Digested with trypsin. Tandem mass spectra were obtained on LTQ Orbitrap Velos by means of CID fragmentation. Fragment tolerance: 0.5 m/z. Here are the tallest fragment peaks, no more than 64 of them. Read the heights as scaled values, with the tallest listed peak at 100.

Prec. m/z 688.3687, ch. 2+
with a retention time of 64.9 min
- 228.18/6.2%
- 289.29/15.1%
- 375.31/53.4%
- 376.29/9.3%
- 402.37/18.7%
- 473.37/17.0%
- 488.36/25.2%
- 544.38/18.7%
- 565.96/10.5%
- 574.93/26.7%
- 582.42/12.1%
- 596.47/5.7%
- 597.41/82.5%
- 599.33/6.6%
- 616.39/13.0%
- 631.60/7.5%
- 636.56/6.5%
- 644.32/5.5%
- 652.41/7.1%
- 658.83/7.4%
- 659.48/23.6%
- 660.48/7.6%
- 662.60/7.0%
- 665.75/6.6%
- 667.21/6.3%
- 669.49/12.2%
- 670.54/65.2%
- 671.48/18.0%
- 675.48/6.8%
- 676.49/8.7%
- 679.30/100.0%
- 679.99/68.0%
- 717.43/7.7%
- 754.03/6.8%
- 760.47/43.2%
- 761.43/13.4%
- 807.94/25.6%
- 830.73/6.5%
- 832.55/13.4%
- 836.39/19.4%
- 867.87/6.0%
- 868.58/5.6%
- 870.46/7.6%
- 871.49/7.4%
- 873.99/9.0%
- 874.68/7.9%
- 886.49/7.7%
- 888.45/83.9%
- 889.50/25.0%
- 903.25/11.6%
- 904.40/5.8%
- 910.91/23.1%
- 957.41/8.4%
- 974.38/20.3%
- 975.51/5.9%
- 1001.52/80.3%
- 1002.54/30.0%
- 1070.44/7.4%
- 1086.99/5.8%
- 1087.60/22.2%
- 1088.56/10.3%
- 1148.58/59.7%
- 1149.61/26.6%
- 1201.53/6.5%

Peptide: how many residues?
It has 12 residues.

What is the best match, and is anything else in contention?
NLFIQTDAAINR 0.99

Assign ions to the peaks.
289.29 = y(2), 402.37 = y(3), 473.37 = y(4), 544.38 = y(5), 659.48 = y(6), 760.47 = y(7), 888.45 = y(8), 1001.52 = y(9), 1148.58 = y(10), 574.93 = y(10)++, 631.60 = y(11)++, 228.18 = b(2), 375.31 = b(3), 488.36 = b(4), 616.39 = b(5), 717.43 = b(6), 832.55 = b(7), 974.38 = b(9), 1087.60 = b(10), 1201.53 = b(11), 870.46 = y(8)-H2O, 565.96 = y(10)-H2O++, 599.33 = b(5)-NH3, 886.49 = b(8)-NH3, 957.41 = b(9)-NH3, 679.30 = parent-H2O++, 376.29 = b(3) isotope, 660.48 = y(6) isotope, 761.43 = y(7) isotope, 889.50 = y(8) isotope, 975.51 = b(9) isotope, 1002.54 = y(9) isotope, 1088.56 = b(10) isotope, 1149.61 = y(10) isotope